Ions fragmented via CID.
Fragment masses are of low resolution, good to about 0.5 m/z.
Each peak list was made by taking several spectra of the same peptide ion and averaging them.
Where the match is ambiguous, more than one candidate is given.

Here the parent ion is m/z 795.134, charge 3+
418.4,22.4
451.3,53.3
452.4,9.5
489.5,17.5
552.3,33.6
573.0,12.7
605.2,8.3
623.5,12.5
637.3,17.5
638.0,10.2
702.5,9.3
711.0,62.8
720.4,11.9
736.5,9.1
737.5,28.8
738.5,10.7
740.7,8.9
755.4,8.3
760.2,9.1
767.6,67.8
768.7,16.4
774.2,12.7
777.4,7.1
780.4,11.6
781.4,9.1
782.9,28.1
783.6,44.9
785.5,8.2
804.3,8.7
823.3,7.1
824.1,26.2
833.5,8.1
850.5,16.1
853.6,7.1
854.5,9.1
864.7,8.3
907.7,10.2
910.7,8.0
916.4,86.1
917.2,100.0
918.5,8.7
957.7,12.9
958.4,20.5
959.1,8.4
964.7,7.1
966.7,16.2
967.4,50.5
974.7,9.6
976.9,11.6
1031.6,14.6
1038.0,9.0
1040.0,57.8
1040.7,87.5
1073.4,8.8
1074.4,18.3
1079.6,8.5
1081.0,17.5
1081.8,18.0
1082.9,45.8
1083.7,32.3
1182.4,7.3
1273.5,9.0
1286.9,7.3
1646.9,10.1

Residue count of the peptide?
The peptide is 17 residues long.

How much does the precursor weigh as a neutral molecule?
2382.380 Da = 3 × (m/z − 1.00728).

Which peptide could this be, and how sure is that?
(itraq8)-LAPM(ox)VAAGLEFLLNATK(itraq8)
Match probability: 99%

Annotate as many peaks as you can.
mz,ion
451.3,y1
552.3,y2
623.5,y3
737.5,y4
850.5,y5
418.4,b1
489.5,b2
1031.6,b8
573.0,b9 2+
637.3,b10 2+
711.0,b11 2+
767.6,b12 2+
1646.9,b13
824.1,b13 2+
916.4,b15 2+
967.4,b16 2+
720.4,y4-NH3
833.5,y5-NH3
907.7,b15-H2O 2+
974.7,b7 or y16-H2O 2+
452.4,y1 isotope
738.5,y4 isotope

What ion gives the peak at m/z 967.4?
You are looking at b16 2+ at m/z 967.4, which corresponds to the first 16 residues (LAPMVAAGLEFLLNAT), charge 2+.